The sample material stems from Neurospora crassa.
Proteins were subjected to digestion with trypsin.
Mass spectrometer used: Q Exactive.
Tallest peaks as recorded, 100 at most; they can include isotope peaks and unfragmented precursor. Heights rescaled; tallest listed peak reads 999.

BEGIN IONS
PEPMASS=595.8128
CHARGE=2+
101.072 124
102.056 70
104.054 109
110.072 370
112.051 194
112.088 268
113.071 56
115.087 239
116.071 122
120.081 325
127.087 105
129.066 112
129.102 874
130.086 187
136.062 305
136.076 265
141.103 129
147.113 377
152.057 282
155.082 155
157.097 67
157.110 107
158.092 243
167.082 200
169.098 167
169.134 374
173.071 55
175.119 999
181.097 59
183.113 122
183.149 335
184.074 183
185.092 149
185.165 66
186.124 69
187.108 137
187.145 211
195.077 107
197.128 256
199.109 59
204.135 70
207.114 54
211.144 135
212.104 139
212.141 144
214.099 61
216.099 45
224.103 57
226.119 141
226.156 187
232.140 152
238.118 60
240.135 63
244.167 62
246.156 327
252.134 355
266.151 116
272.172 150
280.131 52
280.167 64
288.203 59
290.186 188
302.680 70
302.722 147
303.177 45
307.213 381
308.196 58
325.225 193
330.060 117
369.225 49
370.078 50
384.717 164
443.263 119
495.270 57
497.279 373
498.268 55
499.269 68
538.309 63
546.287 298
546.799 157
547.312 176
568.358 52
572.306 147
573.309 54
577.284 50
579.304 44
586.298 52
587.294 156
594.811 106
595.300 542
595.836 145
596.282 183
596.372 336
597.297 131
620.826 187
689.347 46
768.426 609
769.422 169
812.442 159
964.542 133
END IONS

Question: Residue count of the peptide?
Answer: Peptide length = 11 residues.

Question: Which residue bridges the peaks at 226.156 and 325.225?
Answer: Spacing 99.069 -> valine (V), residue mass 99.068.

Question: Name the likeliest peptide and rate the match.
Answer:
1. KPVPVEGS(ph)LGK	99%

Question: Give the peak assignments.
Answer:
| m/z | ion |
|---|---|
| 102.056 | imm E |
| 129.102 | y1-H2O |
| 130.086 | y1-NH3 |
| 147.113 | y1 |
| 186.124 | y2-H2O |
| 187.108 | y2-NH3 |
| 204.135 | y2 |
| 226.156 | b2 |
| 307.213 | b3-H2O |
| 308.196 | b3-NH3 |
| 325.225 | b3 |
| 384.717 | y8-H3PO4^2+ |
| 443.263 | y5-H3PO4 |
| 572.306 | y6-H3PO4 |
| 573.309 | y6-H3PO4 13C |
| 587.294 | precursor-NH3^2+ |
| 768.426 | y8-H3PO4 |
| 964.542 | y10-H3PO4 |

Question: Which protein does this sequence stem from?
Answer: Amino acid permease (NCU05776, V5IKP7), residues 549 to 559.

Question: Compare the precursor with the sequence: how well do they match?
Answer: Error +0.2 ppm vs. calculated m/z 595.8127.